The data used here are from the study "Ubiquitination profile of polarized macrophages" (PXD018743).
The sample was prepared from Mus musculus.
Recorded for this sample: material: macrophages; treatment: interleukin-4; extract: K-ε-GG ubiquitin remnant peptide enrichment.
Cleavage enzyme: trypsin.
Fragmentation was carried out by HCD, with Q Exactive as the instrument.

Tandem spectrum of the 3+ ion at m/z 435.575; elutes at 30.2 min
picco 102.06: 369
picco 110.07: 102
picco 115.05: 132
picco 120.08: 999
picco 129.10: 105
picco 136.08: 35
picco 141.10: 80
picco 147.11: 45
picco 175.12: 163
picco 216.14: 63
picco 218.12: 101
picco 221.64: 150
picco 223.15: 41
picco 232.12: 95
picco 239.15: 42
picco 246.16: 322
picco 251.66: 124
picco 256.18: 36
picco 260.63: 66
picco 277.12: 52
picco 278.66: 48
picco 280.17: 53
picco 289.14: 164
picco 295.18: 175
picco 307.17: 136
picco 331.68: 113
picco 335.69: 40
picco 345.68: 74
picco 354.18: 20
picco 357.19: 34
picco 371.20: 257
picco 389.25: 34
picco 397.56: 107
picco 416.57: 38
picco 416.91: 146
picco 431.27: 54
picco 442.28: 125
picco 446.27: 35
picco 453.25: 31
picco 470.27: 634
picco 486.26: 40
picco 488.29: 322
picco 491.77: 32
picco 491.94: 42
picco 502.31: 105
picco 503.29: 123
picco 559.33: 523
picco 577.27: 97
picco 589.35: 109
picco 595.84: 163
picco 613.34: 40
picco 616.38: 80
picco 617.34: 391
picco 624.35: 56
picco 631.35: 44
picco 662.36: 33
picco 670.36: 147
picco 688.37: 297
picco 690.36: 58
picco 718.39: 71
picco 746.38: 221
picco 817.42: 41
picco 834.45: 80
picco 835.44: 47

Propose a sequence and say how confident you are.
1. VRDVFEAK[GG]AR, probability 99%

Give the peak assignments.
y1+ at 175.12 | y2+ at 246.16 | y3+ at 488.29 | y4+ at 559.33 | y4++ at 280.17 | y5+ at 688.37 | y6+ at 835.44 | b2+ at 256.18 | b3+ at 371.20 | b4+ at 470.27 | b5+ at 617.34 | b6+ at 746.38 | b7+ at 817.42 | y5-H2O+ at 670.36 | y5-H2O++ at 335.69 | b2-NH3+ at 239.15 | b2-NH3++ at 120.08 | b3-NH3+ at 354.18 | b4-NH3+ at 453.25 | a4+ at 442.28 | a5+ at 589.35 | a6+ at 718.39 | int. FE at 277.12 | E immonium at 102.06

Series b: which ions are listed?
b2, b3, b4, b5, b6 and b7.

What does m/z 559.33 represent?
That peak, m/z 559.33, is y4+: the last 4 residues (AKAR), charge 1+.

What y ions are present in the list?
y1, y2, y3, y4, y5 and y6.